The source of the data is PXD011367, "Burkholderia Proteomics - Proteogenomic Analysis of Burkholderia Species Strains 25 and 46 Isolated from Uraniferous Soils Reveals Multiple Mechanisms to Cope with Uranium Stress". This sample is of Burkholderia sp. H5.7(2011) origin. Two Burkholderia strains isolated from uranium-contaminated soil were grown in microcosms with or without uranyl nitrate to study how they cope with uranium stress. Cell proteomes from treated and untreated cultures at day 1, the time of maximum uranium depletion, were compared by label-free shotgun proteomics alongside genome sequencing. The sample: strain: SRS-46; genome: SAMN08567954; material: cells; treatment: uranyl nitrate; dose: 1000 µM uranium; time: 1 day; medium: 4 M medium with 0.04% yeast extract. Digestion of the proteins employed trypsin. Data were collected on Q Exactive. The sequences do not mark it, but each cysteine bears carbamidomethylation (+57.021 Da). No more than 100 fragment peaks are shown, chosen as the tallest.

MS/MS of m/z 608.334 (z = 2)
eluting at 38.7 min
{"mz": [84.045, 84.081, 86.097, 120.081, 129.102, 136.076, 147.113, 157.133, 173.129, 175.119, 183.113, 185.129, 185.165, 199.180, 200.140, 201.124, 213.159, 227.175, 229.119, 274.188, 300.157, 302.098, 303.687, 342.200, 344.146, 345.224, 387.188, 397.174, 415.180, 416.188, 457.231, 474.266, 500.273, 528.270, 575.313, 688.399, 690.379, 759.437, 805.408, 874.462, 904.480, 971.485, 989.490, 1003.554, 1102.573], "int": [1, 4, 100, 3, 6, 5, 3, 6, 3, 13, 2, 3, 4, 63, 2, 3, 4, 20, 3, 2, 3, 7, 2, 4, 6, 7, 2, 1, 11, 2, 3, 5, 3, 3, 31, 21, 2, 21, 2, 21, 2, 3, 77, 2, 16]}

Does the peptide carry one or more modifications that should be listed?
The answer is no.

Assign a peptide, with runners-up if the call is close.
ILDDAITEAVR
Match confidence: 99%

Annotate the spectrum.
84.045: E-H2O immonium
86.097: L/I immonium
157.133: int(AI-CO)
175.119: y1+
185.129: int(AI)
199.180: a2+
201.124: int(LD-CO)
227.175: b2+
229.119: int(LD)
274.188: y2+
300.157: int(DAI)
302.098: int(DDA)
342.200: b3+
344.146: int(LDD)
345.224: y3+
415.180: int(LDDA)
457.231: b4+
474.266: y4+
500.273: a5+
528.270: b5+
575.313: y5+
688.399: y6+
759.437: y7+
874.462: y8+
971.485: y9-H2O+
989.490: y9+
1102.573: y10+